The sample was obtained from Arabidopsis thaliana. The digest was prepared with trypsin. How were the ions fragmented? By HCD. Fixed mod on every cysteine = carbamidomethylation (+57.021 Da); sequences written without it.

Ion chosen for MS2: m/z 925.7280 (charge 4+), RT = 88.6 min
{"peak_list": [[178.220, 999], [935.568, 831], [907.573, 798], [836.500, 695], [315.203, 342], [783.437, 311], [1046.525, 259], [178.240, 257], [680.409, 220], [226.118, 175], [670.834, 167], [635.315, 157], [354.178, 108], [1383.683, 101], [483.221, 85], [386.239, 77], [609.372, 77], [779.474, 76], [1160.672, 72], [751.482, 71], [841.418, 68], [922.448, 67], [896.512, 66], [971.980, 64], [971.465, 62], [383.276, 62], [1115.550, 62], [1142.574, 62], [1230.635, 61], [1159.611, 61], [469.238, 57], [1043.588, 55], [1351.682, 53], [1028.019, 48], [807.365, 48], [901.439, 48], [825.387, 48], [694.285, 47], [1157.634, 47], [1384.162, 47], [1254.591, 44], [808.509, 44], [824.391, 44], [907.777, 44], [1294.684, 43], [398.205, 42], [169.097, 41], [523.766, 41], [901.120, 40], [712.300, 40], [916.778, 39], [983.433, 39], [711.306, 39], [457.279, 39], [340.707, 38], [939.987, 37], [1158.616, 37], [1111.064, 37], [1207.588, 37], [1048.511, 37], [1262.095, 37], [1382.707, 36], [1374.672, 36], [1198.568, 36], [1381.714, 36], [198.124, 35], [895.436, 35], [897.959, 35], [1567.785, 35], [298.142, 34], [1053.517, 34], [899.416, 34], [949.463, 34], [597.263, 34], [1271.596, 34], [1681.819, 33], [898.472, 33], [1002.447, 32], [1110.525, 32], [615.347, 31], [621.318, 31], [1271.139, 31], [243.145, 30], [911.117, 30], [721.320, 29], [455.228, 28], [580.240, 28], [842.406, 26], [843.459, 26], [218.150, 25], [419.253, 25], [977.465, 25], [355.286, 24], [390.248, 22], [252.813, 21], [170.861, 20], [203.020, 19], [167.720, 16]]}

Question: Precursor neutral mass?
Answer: Mass (neutral) 3698.883 Da, computed as (m/z − 1.00728) × 4.

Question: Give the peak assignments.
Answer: 218.15: y2 +AK | 315.20: y3 +P | 386.24: y4 +A | 457.28: y5 +A | 615.35: y7 +SA | 783.44: y9 +PA | 896.51: y10 +L | 1043.59: y11 +F | 1157.63: y12 +N | 1294.68: y13 +H | 1381.71: y14 +S | 1567.79: y16 +GE | 1681.82: y17 +N | 841.42: y17 2+ | 897.96: y18 2+ +I | 1028.02: y20 2+ +IM[Oxidation] | 922.45: y26 3+ | 383.28: b3 +RII | 609.37: b5 +PE | 680.41: b6 +A | 340.71: b6 2+ | 779.47: b7 +V | 836.50: b8 +G | 935.57: b9 +V | 1160.67: b11 +PQ | 1262.10: y24-NH3 2+ | 355.29: a3 | 751.48: a7 | 808.51: a8 | 907.57: a9 | 169.10: int PA | 198.12: int PQ-CO | 226.12: int PQ | 298.14: int PEA | 354.18: int PQQ | 398.21: int PASAA | 469.24: int PASAAA | 483.22: int PQQE | 597.26: int PQQEN | 711.31: int PQQENN | 1382.71: y14 13C

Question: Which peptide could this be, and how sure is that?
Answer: RIIPEAVGVPQQENNIM[Oxidation]INGESHNFLPASAAAPAK
Confidence in the match: 0.99

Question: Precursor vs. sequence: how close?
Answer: Since the calculated m/z is 925.7282, the error works out to -0.3 ppm.

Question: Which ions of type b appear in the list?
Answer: b3, b5, b6, b7, b8, b9 and b11.